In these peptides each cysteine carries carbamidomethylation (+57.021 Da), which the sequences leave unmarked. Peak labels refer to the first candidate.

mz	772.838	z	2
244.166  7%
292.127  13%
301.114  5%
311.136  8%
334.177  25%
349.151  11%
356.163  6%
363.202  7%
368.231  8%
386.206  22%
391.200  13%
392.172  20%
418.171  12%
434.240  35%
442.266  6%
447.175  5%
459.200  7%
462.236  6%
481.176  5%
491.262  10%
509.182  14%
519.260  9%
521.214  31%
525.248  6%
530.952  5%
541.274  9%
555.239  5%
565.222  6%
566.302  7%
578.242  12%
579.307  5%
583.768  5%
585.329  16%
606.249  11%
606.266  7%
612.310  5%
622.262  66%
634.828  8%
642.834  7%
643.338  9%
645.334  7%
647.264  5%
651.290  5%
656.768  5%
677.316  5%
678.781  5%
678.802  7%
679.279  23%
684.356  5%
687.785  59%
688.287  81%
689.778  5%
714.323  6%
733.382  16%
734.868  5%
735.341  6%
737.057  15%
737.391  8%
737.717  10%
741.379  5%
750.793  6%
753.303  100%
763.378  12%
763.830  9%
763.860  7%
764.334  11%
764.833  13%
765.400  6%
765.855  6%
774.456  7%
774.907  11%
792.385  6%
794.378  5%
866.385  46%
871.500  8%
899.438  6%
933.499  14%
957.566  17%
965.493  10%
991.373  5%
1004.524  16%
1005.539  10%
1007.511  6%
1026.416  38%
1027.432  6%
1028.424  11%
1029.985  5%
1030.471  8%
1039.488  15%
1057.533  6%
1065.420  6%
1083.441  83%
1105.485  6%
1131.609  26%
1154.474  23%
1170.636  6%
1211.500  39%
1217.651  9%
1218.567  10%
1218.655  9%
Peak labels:
* 753.303 = y_6
* 1083.441 = y_9
* 688.287 = y_12++ 13C
* 622.262 = y_5
* 687.785 = y_12++
* 866.385 = y_7
* 1211.500 = y_11
* 1026.416 = y_8
* 434.240 = a_5
* 521.214 = y_4
* 334.177 = b_3
* 1154.474 = y_10
* 392.172 = y_3
* 391.200 = b_4
* 764.833 = p-H2O++ 13C2
* 349.151 = internal YGAG
* 606.249 = y_11++
* 764.334 = p-H2O++ 13C
* 491.262 = a_6
* 763.830 = p-H2O++
* 519.260 = b_6
* 363.202 = a_4
* 462.236 = b_5
* 1065.420 = y_9-H2O
* 678.781 = y_12-H2O++
Putative peptide: GIYGAGCLMTEGCR
Confidence: 0.99
Modifications: only the fixed ones | Calculated monoisotopic mass: 1543.6582 Da | Matched intensity: 54% | Bond coverage: 10 of 13 | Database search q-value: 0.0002 | Neutral mass: 1543.661 Da

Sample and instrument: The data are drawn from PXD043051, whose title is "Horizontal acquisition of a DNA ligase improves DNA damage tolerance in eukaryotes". The sample was taken from Adineta vaga. Sample conditions: material: whole animal soluble protein extract. The enzyme used for digestion was trypsin. MS/MS acquired on timsTOF Pro.